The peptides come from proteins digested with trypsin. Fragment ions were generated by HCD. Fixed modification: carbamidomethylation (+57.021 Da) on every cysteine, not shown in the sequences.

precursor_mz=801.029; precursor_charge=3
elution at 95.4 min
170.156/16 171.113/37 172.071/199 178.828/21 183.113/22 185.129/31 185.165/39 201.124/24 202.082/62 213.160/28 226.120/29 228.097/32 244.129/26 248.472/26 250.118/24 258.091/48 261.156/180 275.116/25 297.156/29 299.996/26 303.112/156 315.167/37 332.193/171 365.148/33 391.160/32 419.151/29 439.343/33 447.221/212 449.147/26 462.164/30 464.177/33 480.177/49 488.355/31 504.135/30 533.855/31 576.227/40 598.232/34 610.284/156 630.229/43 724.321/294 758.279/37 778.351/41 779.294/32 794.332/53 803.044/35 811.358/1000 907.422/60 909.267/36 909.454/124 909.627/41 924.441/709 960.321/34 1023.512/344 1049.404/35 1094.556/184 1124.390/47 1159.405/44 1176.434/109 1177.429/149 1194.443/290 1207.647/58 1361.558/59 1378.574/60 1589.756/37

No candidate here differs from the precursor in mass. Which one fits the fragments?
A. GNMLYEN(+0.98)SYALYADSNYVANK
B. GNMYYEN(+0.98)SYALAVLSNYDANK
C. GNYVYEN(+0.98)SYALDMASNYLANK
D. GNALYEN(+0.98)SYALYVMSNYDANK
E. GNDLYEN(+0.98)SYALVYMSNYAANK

Answer: B, GNMYYEN(+0.98)SYALAVLSNYDANK. The matched b and y ions number 4 for A, 15 for B, 3 for C, 7 for D and 3 for E.

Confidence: 95%
Peaks accounted for:
| m/z | ion |
|---|---|
| 261.156 | y2 |
| 332.193 | y3 |
| 447.221 | y4 |
| 610.284 | y5 |
| 724.321 | y6 |
| 811.358 | y7 |
| 924.441 | y8 |
| 1023.512 | y9 |
| 1094.556 | y10 |
| 1207.647 | y11 |
| 172.071 | b2 |
| 303.112 | b3 |
| 758.279 | b6 |
| 1194.443 | b10 |
| 1378.574 | b12 |
| 244.129 | y2-NH3 |
| 315.167 | y3-NH3 |
| 794.332 | y7-NH3 |
| 907.422 | y8-NH3 |
| 449.147 | b4-NH3 |
| 1176.434 | b10-H2O |
| 1177.429 | b10-NH3 |
| 275.116 | a3 |
| 171.113 | int. AV |
| 183.113 | int. LS-H2O |
| 185.129 | int. AL |
| 185.165 | int. VL-CO |
| 201.124 | int. LS |
| 202.082 | int. SN |
| 213.160 | int. VL |
| 365.148 | int. SNY |
| 464.177 | int. NYDA |